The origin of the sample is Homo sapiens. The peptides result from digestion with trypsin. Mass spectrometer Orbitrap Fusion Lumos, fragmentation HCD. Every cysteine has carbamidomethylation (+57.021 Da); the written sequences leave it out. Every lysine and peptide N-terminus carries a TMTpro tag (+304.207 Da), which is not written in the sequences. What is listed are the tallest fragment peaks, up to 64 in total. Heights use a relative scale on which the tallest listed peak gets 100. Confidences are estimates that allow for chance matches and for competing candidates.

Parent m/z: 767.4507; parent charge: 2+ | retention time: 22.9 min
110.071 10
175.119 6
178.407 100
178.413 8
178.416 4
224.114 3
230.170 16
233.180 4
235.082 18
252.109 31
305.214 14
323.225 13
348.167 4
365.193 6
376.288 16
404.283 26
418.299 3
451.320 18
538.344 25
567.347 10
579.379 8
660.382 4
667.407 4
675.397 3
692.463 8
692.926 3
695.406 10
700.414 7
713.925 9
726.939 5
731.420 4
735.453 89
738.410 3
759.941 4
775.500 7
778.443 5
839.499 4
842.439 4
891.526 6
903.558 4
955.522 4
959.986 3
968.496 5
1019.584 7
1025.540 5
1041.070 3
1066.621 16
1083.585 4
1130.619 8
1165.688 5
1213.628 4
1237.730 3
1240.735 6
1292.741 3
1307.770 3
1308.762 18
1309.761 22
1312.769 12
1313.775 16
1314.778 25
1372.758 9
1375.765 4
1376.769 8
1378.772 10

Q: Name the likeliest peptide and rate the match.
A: VYQM[Oxidation]LQK, confident

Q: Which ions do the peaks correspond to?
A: 735.45 [precursor-CH4SO++], 404.28 [b1+], 451.32 [y1+], 376.29 [a1+], 1066.62 [y6-CH4SO+], 305.21 [intact tag], 695.41 [b3+], 567.35 [b2+], 692.46 [y3+], 1130.62 [y6+], 579.38 [y2+], 1019.58 [b6-CH4SO+], 775.50 [y4-CH4SO+], 891.53 [b5-CH4SO+], 778.44 [b4-CH4SO+], 842.44 [b4+], 903.56 [y5-CH4SO+], 667.41 [a3+], 1083.59 [b6+], 955.52 [b5+], 839.50 [y4+]

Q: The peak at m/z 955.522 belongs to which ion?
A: Assignment for m/z 955.522: b5+, i.e. the first 5 residues (VYQML), charge 1+.

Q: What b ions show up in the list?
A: b1, b2, b3, b4, b5 and b6.

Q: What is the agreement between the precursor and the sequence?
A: The calculated value is m/z 767.4514, and the resulting error is -0.9 ppm.